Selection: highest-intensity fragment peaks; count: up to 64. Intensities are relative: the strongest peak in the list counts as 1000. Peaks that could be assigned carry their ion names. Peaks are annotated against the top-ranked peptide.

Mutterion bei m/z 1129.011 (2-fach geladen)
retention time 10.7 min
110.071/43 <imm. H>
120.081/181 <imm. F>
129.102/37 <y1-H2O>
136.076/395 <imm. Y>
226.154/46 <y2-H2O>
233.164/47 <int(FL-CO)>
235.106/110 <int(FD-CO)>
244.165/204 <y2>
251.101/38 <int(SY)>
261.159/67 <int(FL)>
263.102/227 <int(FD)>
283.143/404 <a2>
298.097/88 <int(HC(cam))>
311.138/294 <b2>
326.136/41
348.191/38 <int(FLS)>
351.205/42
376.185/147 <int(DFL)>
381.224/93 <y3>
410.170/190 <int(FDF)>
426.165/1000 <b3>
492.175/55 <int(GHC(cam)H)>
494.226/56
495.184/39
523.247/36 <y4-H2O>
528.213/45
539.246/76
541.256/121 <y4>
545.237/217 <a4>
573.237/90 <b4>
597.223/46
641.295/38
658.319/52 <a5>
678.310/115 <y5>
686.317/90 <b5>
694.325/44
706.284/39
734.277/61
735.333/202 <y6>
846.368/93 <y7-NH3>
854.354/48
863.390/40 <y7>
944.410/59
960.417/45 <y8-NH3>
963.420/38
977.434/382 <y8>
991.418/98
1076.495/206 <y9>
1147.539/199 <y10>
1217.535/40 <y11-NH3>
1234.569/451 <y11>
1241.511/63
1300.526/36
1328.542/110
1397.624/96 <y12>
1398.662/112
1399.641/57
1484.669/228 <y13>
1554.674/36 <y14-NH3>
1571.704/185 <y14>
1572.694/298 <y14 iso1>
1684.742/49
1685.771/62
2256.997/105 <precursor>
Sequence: YFDFLSSYSAVNQGHC(cam)HPK
Est. probability: 99%
Mods: carbamidomethylation on C16; Intensity explained: 85%; Cleavages seen: 16 of 18; Observed mass: 2256.007 Da; Order not shown by the fragments: Y1-F2, P18-K19

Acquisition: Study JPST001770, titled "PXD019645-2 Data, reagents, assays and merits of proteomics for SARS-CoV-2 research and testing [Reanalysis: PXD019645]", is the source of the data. enzyme=trypsin. Spectrometer: Orbitrap Fusion Lumos.